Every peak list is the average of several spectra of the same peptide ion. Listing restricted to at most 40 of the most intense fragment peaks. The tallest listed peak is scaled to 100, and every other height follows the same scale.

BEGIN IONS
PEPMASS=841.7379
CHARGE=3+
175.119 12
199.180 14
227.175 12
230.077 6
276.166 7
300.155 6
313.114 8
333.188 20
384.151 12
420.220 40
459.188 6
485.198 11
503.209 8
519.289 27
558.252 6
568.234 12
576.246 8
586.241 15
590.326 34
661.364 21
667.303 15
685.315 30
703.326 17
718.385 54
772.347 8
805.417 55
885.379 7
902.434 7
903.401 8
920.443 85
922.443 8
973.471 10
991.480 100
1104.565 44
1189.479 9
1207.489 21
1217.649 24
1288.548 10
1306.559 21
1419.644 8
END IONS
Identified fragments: 175.119 [y1], 276.166 [y2], 333.188 [y3], 420.220 [y4], 519.289 [y5], 590.326 [y6], 661.364 [y7], 718.385 [y8], 805.417 [y9], 920.443 [y10], 991.480 [y11], 1104.565 [y12], 1217.649 [y13], 230.077 [b3], 503.209 [b6], 703.326 [b8], 1207.489 [b14], 1306.559 [b15], 1419.644 [b16], 902.434 [y10-H2O], 973.471 [y11-H2O], 313.114 [b4-H2O], 384.151 [b5-H2O], 485.198 [b6-H2O], 586.241 [b7-H2O], 685.315 [b8-H2O], 772.347 [b9-H2O], 1189.479 [b14-H2O], 1288.548 [b15-H2O], 199.180 [int(LL-CO)], 227.175 [int(LL)], 300.155 [int(LAD)]
Best match: N(+0.98)GGTATTVSMGN(+0.98)GGVLLADSGAAVSGTR (prob. 99%)
Intensity explained: 91% | Bond coverage: 17 of 27 | From protein: Antigen 43 (flu, P39180)

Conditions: The biological source of the sample is Escherichia coli. The data were collected using HCD fragmentation.